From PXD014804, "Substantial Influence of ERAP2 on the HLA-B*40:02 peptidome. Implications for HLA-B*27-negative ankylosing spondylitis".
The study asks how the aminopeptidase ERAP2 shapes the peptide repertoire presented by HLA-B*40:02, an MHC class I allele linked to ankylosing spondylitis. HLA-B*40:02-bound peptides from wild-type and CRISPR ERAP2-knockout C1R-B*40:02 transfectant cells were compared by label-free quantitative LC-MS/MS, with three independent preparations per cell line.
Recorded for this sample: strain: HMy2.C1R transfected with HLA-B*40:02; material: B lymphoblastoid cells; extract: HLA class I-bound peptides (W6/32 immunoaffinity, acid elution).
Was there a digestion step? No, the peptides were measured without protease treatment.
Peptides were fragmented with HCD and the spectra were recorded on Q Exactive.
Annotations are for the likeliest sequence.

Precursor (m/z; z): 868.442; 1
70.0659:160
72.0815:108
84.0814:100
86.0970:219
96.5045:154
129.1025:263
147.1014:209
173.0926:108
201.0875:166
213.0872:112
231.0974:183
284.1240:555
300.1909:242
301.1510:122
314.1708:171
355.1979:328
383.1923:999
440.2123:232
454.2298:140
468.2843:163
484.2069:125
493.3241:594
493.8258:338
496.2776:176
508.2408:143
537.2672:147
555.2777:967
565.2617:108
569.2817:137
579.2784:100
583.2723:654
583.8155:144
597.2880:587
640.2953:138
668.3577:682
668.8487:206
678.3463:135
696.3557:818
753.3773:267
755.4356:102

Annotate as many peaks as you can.
173.0926 -> y2 +GP, 555.2777 -> y6, 668.3577 -> y7 +L, 201.0875 -> b2 +AE, 314.1708 -> b3 +L, 597.2880 -> b6 +PDA, 696.3557 -> b7 +V, 753.3773 -> b8 +G, 440.2123 -> y5-H2O, 537.2672 -> y6-H2O, 508.2408 -> b5-H2O, 579.2784 -> b6-H2O, 678.3463 -> b7-H2O, 213.0872 -> PD internal, 284.1240 -> PDA internal, 383.1923 -> PDAV internal, 70.0659 -> immonium P, 72.0815 -> immonium V, 86.0970 -> immonium L/I

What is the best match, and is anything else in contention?
AELPDAVGP
Match probability: 99%
Could also be: none close

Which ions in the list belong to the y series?
y2, y6 and y7.